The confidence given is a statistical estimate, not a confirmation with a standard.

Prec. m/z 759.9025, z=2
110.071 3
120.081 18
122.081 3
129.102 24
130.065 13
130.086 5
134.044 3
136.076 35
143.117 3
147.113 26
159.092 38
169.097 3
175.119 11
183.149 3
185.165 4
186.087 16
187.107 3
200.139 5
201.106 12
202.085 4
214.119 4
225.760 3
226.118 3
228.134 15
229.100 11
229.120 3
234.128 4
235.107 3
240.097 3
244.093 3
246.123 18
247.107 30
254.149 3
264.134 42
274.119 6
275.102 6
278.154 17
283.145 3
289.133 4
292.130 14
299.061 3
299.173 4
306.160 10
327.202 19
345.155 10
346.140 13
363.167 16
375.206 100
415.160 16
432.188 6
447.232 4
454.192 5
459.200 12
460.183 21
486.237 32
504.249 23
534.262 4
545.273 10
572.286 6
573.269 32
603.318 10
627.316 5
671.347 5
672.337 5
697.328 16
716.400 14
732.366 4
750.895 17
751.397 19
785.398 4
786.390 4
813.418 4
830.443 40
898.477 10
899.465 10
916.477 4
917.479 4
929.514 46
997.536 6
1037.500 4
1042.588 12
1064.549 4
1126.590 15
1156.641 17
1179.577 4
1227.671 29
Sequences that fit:
1. QYANLVNLVEPMK - 99%
Theoretical neutral mass: 1517.7912 Da | Backbone bonds with an ion: 11 of 12 | Source protein: Stress-response A/B barrel domain-containing protein (LOC101266335, A0A3Q7GPD2) | Organism: Solanum lycopersicum
Peak annotations:
  129.102 y1-18
  130.086 y1-17
  136.076 imm Y
  147.113 y1
  186.087 int(AN)
  200.139 int(NL-28)
  201.106 int(PM-28)
  214.119 int(VN)
  228.134 int(NL)
  229.100 int(PM)
  229.120 int(VE)
  235.107 int(YA)
  264.134 a2
  274.119 b2-18
  275.102 b2-17
  278.154 y2
  292.130 b2
  299.173 int(ANL)
  327.202 int(NLV)
  345.155 b3-18
  346.140 b3-17
  363.167 b3
  375.206 y3
  459.200 b4-18
  460.183 b4-17
  486.237 y4-18
  504.249 y4
  572.286 b5-18
  573.269 b5-17
  603.318 y5
  671.347 b6-18
  672.337 b6-17
  716.400 y6
  750.895 prec-18^2
  751.397 prec-17^2
  785.398 b7-18
  813.418 y7-17
  830.443 y7
  898.477 b8-18
  899.465 b8-17
  929.514 y8
  1042.588 y9
  1126.590 b10-18
  1156.641 y10
  1227.671 y11

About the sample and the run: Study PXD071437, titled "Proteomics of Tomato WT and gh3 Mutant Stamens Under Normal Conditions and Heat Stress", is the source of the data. The origin of the sample is Solanum lycopersicum. Proteins were digested with trypsin. MS instrument: Q Exactive.